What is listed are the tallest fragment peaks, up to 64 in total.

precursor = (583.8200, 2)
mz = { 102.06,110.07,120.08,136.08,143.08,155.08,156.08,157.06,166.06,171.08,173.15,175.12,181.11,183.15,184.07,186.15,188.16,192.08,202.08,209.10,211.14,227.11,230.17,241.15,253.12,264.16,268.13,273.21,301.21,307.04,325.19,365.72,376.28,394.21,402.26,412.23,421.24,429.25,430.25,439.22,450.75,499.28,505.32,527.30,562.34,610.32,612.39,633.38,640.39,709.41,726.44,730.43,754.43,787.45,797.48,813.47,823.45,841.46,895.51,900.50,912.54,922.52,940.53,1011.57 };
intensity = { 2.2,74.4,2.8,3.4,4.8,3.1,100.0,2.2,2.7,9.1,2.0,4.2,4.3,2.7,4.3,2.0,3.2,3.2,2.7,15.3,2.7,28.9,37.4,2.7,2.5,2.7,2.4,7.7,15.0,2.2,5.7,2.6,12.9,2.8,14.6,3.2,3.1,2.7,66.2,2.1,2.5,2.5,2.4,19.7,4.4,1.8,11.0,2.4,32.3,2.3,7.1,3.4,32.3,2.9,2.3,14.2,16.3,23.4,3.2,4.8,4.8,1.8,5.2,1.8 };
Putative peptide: (+229.16)-AEPLNSVAH
Confidence in the match: high
Formula: C48[13C]4H84N13[15N]O16; Calculated mass: 1165.6294 Da; Protein: U6 snRNA-associated Sm-like protein LSm8 (Lsm8, Q6ZWM4); Species: Mus musculus; Neutral mass: 1165.625 Da; Residues the ladder does not order: none
Peaks accounted for:
102.06: imm E
110.07: imm H
156.08: y1+
183.15: PL-CO internal
184.07: NS-H2O internal
202.08: NS internal
209.10: y2-H2O+
211.14: PL internal
227.11: y2+
230.17: intact tag
273.21: a1+
301.21: b1+
325.19: PLN internal
402.26: a2+
430.25: b2+
527.30: b3+
612.39: a4+
640.39: b4+
726.44: a5+
754.43: b5+
813.47: a6+
823.45: b6-H2O+
841.46: b6+
912.54: a7+
922.52: b7-H2O+
940.53: b7+
1011.57: b8+

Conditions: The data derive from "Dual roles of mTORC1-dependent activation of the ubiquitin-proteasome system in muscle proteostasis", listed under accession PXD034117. The specimen is from Mus musculus. Recorded for this sample: material: skeletal muscle. The proteins were cleaved with trypsin. The mass spectrometer was Q Exactive HF.